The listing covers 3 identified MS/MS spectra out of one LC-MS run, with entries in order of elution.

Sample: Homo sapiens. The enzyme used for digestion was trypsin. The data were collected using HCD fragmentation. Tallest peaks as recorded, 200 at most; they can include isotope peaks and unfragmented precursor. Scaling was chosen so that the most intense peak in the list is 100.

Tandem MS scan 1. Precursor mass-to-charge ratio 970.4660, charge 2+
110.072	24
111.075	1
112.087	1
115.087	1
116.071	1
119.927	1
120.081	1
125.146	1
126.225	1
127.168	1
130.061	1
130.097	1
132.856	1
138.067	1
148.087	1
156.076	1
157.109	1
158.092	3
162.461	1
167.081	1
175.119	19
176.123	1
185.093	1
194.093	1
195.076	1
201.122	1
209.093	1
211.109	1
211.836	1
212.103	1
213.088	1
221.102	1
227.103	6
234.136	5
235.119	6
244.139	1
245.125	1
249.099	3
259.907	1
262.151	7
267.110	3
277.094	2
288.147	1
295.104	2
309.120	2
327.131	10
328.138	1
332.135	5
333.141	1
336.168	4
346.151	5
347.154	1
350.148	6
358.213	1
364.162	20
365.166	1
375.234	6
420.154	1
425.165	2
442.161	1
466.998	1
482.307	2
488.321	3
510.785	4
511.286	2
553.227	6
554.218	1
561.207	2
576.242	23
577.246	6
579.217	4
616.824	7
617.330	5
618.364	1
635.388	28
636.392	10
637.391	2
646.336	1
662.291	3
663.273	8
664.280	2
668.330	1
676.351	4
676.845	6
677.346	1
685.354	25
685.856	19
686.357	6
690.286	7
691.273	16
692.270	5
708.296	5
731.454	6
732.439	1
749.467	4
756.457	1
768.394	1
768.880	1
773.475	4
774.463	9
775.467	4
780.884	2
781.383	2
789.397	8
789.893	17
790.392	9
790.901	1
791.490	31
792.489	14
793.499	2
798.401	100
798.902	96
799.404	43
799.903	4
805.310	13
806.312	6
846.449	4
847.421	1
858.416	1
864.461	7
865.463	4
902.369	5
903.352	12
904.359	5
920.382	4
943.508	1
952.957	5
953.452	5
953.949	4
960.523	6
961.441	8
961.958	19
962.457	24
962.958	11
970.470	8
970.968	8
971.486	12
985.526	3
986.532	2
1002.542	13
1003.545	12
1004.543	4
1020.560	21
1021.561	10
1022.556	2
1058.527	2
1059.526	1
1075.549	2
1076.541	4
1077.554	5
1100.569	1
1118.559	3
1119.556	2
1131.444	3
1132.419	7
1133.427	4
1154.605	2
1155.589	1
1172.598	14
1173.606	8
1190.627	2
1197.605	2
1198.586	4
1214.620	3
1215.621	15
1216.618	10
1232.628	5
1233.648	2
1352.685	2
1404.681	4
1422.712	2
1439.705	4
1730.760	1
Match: QTDPEHPDNDRFILSR (prob. 0.99)
Elemental formula: C82H126N26O29 | Precursor error: -0.5 ppm | Species: Homo sapiens | Precursor neutral mass: 1938.917 Da
Identified fragments:
* 110.072 = H immonium
* 111.075 = H immonium iso1
* 112.087 = R-NH3 immonium
* 120.081 = F immonium
* 157.109 = y1-H2O
* 158.092 = y1-NH3
* 175.119 = y1
* 176.123 = y1 iso1
* 201.122 = int. LS
* 209.093 = int. PE-H2O
* 212.103 = b2-H2O
* 213.088 = b2-NH3
* 227.103 = int. PE
* 235.119 = int. HP
* 244.139 = y2-H2O
* 245.125 = y2-NH3
* 249.099 = int. EH-H2O
* 262.151 = y2
* 267.110 = int. EH
* 327.131 = b3-H2O
* 328.138 = b3-H2O iso1
* 346.151 = int. PEH-H2O
* 347.154 = int. PEH-H2O iso1
* 350.148 = int. HPD
* 358.213 = y3-NH3
* 364.162 = int. PEH
* 365.166 = int. PEH iso1
* 375.234 = y3
* 425.165 = b4-NH3
* 442.161 = int. PDND
* 488.321 = y4
* 510.785 = y8^2+
* 511.286 = y8^2+ iso1
* 553.227 = b5-H2O
* 576.242 = int. PEHPD
* 577.246 = int. PEHPD iso1
* 616.824 = y10^2+
* 617.330 = y10^2+ iso1
* 618.364 = y5-NH3
* 635.388 = y5
* 636.392 = y5 iso1
* 637.391 = y5 iso2
* 676.351 = y11-H2O^2+
* 676.845 = y11-NH3^2+
* 677.346 = y11-NH3^2+ iso1
* 685.354 = y11^2+
* 685.856 = y11^2+ iso1
* 686.357 = y11^2+ iso2
* 690.286 = b6-H2O
* 691.273 = b6-NH3
* 692.270 = b6-NH3 iso1
* 708.296 = b6
* 773.475 = y6-H2O
* 774.463 = y6-NH3
* 775.467 = y6-NH3 iso1
* 789.397 = y13-H2O^2+
* 789.893 = y13-NH3^2+
* 790.392 = y13-NH3^2+ iso1
* 791.490 = y6
* 792.489 = y6 iso1
* 793.499 = y6 iso2
* 798.401 = y13^2+
* 798.902 = y13^2+ iso1
* 799.404 = y13^2+ iso2
* 799.903 = y13^2+ iso3
* 902.369 = b8-H2O
* 903.352 = b8-NH3
* 904.359 = b8-NH3 iso1
* 920.382 = b8
* 961.958 = precursor-NH3^2+
* 962.457 = precursor-NH3^2+ iso1
* 962.958 = precursor-NH3^2+ iso2
* 970.470 = precursor^2+
* 970.968 = precursor^2+ iso1
* 1002.542 = y8-H2O
* 1003.545 = y8-H2O iso1
* 1004.543 = y8-H2O iso2
* 1020.560 = y8
* 1021.561 = y8 iso1
* 1022.556 = y8 iso2
* 1118.559 = y9-NH3
* 1119.556 = y9-NH3 iso1
* 1131.444 = b10-H2O
* 1132.419 = b10-NH3
* 1133.427 = b10-NH3 iso1
* 1214.620 = y10-H2O
* 1215.621 = y10-NH3
* 1216.618 = y10-NH3 iso1
* 1352.685 = y11-NH3

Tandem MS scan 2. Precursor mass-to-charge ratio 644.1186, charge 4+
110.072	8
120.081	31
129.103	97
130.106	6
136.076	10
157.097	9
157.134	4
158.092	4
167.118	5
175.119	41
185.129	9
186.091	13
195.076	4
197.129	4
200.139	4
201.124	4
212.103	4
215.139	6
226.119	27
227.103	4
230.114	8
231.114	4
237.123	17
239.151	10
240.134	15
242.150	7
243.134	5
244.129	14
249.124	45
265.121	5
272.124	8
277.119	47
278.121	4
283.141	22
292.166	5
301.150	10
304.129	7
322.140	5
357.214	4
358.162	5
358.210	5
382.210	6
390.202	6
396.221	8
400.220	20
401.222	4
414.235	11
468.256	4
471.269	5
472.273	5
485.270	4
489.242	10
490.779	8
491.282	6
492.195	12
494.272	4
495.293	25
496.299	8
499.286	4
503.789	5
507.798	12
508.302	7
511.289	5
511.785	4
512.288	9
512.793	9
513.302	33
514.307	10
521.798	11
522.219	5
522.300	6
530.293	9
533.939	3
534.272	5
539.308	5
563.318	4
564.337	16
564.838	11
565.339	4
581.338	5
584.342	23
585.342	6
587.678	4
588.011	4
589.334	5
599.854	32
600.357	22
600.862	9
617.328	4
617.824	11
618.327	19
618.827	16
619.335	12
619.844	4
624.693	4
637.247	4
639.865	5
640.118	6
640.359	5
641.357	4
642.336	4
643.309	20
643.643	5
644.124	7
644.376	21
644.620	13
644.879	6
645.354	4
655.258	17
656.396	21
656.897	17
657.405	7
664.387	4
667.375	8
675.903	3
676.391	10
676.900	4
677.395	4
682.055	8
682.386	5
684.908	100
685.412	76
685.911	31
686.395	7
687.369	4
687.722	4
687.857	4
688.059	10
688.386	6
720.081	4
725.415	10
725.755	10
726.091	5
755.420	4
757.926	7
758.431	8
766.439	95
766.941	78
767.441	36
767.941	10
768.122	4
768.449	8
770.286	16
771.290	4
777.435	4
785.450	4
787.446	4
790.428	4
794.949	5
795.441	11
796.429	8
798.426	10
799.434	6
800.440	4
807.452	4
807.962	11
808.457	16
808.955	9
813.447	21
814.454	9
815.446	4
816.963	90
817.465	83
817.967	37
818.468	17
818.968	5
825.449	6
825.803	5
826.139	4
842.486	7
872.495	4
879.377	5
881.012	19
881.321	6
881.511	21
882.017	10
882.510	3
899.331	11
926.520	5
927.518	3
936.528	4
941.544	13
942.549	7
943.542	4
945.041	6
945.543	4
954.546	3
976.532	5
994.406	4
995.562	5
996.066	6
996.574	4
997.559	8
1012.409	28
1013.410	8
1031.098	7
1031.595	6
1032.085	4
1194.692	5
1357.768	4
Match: VGDKIATQKTYGLALAKLGRANER (prob. 0.99)
Elemental formula: C112H193N35O34 | Precursor error: +0.1 ppm | Species: Homo sapiens | Precursor neutral mass: 2572.445 Da
Identified fragments:
* 129.103 = a2
* 130.106 = a2 iso1
* 136.076 = Y immonium
* 157.097 = b2
* 157.134 = int. IA-CO
* 158.092 = y1-NH3
* 175.119 = y1
* 185.129 = int. IA
* 200.139 = int. AK
* 212.103 = int. TQ-H2O
* 230.114 = int. TQ
* 237.123 = int. TY-CO
* 242.150 = int. GLA
* 244.129 = a3
* 265.121 = int. TY
* 272.124 = b3
* 301.150 = int. GDK
* 304.129 = int. TYG-H2O
* 322.140 = int. TYG
* 357.214 = int. DKI
* 358.210 = int. TQK
* 382.210 = b4-H2O
* 400.220 = b4
* 401.222 = b4 iso1
* 414.235 = int. GDKI
* 471.269 = b9^2+
* 472.273 = y8^2+
* 489.242 = y4
* 495.293 = b5-H2O
* 496.299 = b5-H2O iso1
* 499.286 = y9-NH3^2+
* 507.798 = y9^2+
* 508.302 = y9^2+ iso1
* 511.289 = y14^3+
* 513.302 = b5
* 514.307 = b5 iso1
* 521.798 = b10^2+
* 522.300 = b10^2+ iso1
* 564.337 = y10^2+
* 564.838 = y10^2+ iso1
* 565.339 = y10^2+ iso2
* 584.342 = b6
* 585.342 = b6 iso1
* 587.678 = y16^3+
* 588.011 = y16^3+ iso1
* 599.854 = y11^2+
* 600.357 = y11^2+ iso1
* 600.862 = y11^2+ iso2
* 639.865 = precursor-NH3^4+
* 640.118 = precursor-NH3^4+ iso1
* 656.396 = y12^2+
* 656.897 = y12^2+ iso1
* 667.375 = b7-H2O
* 675.903 = y13-H2O^2+
* 676.391 = y13-NH3^2+
* 684.908 = y13^2+
* 685.412 = y13^2+ iso1
* 685.911 = y13^2+ iso2
* 687.722 = y19^3+
* 725.415 = y20^3+
* 725.755 = y20^3+ iso1
* 726.091 = y20^3+ iso2
* 757.926 = y14-NH3^2+
* 758.431 = y14-NH3^2+ iso1
* 766.439 = y14^2+
* 766.941 = y14^2+ iso1
* 767.441 = y14^2+ iso2
* 767.941 = y14^2+ iso3
* 768.122 = y21^3+
* 768.449 = y21^3+ iso1
* 785.450 = a8
* 795.441 = b8-H2O
* 796.429 = b8-NH3
* 798.426 = y7-NH3
* 799.434 = y7-NH3 iso1
* 800.440 = y7-NH3 iso2
* 807.452 = b16-NH3^2+
* 807.962 = y15-H2O^2+
* 808.457 = y15-NH3^2+
* 808.955 = y15-NH3^2+ iso1
* 813.447 = b8
* 814.454 = b8 iso1
* 815.446 = y7
* 816.963 = y15^2+
* 817.465 = y15^2+ iso1
* 817.967 = y15^2+ iso2
* 818.468 = y15^2+ iso3
* 872.495 = y16-NH3^2+
* 881.012 = y16^2+
* 881.511 = y16^2+ iso1
* 882.017 = y16^2+ iso2
* 926.520 = y8-NH3
* 927.518 = y8-NH3 iso1
* 936.528 = y17-NH3^2+
* 941.544 = b9
* 942.549 = b9 iso1
* 945.041 = y17^2+
* 945.543 = y17^2+ iso1
* 995.562 = y18^2+
* 996.066 = y18^2+ iso1
* 996.574 = y18^2+ iso2
* 997.559 = y9-NH3

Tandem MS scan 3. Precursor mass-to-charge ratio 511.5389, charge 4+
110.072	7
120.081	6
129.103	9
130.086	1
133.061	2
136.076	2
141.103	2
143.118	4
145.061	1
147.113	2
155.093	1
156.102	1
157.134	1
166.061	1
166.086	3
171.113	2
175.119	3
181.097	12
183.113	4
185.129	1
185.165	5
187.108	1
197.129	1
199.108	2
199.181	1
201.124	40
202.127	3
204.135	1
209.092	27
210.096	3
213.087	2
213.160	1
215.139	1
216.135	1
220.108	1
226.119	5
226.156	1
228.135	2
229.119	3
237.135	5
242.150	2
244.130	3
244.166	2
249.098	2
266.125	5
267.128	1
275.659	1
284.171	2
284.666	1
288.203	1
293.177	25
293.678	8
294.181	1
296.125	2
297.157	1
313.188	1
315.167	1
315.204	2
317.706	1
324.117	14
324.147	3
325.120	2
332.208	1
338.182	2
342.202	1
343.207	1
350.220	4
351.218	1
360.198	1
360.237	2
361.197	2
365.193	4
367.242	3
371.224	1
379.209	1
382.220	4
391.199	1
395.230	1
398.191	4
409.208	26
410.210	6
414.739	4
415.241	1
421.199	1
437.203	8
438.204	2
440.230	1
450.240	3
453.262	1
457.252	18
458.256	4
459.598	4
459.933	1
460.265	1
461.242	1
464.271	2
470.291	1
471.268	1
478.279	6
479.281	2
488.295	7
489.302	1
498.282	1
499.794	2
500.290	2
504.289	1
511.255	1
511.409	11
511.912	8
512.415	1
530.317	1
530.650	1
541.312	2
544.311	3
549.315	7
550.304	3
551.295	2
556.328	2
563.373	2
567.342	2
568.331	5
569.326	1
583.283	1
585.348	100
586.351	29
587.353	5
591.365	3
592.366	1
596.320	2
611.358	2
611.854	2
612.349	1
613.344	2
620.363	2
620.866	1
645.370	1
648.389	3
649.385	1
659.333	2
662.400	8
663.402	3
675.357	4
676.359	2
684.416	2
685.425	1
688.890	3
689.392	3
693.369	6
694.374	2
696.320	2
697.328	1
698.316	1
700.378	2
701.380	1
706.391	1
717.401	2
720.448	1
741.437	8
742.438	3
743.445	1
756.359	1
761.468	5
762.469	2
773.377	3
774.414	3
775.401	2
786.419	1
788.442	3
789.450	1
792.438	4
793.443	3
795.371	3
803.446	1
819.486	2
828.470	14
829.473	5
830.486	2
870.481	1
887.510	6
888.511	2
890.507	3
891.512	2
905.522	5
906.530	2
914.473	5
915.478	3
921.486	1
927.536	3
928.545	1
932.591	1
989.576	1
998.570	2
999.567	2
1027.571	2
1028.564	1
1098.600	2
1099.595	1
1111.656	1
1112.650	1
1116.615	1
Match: EPDILVHQLAVSGVPQRGK (prob. 0.99)
Elemental formula: C90H151N27O27 | Precursor error: -0.4 ppm | Species: Homo sapiens | Precursor neutral mass: 2042.126 Da
Identified fragments:
* 110.072 = H immonium
* 129.103 = y1-H2O
* 130.086 = y1-NH3
* 143.118 = int. AV-CO
* 145.061 = int. SG
* 147.113 = y1
* 157.134 = int. LA-CO
* 171.113 = int. AV
* 185.129 = int. LA
* 185.165 = int. LV-CO
* 187.108 = y2-NH3
* 197.129 = int. VP
* 199.108 = a2
* 201.124 = int. DI-CO
* 202.127 = int. DI-CO iso1
* 204.135 = y2
* 209.092 = b2-H2O
* 210.096 = b2-H2O iso1
* 213.087 = int. PD
* 213.160 = int. LV
* 226.119 = int. PQ
* 229.119 = int. DI
* 237.135 = int. VH
* 242.150 = int. QL
* 244.130 = int. VSG
* 266.125 = int. HQ
* 267.128 = int. HQ iso1
* 284.666 = y5-NH3^2+
* 293.177 = y5^2+
* 293.678 = y5^2+ iso1
* 294.181 = y5^2+ iso2
* 313.188 = int. QLA
* 315.167 = int. AVSG
* 324.117 = b3-H2O
* 325.120 = b3-H2O iso1
* 342.202 = int. DIL
* 350.220 = int. LVH
* 360.237 = y3
* 365.193 = int. VHQ
* 371.224 = y7^2+
* 379.209 = int. HQL
* 382.220 = int. PQR
* 414.739 = y8^2+
* 415.241 = y8^2+ iso1
* 437.203 = b4-H2O
* 438.204 = b4-H2O iso1
* 459.598 = y13^3+
* 459.933 = y13^3+ iso1
* 460.265 = y13^3+ iso2
* 464.271 = y9^2+
* 471.268 = y4-NH3
* 478.279 = int. LVHQ
* 479.281 = y18^4+
* 488.295 = y4
* 489.302 = y4 iso1
* 499.794 = y10^2+
* 530.317 = y15^3+
* 530.650 = y15^3+ iso1
* 556.328 = y11^2+
* 585.348 = y5
* 586.351 = y5 iso1
* 587.353 = y5 iso2
* 611.358 = y12-H2O^2+
* 611.854 = y12-NH3^2+
* 620.363 = y12^2+
* 620.866 = y12^2+ iso1
* 684.416 = y6
* 685.425 = y6 iso1
* 688.890 = y13^2+
* 689.392 = y13^2+ iso1
* 741.437 = y7
* 742.438 = y7 iso1
* 743.445 = y7 iso2
* 786.419 = b7-H2O
* 828.470 = y8
* 829.473 = y8 iso1
* 914.473 = b8-H2O
* 915.478 = b8-H2O iso1
* 927.536 = y9
* 928.545 = y9 iso1
* 998.570 = y10
* 999.567 = y10 iso1
* 1027.571 = b9-H2O
* 1098.600 = b10-H2O
* 1099.595 = b10-H2O iso1
* 1111.656 = y11
* 1112.650 = y11 iso1
* 1116.615 = b10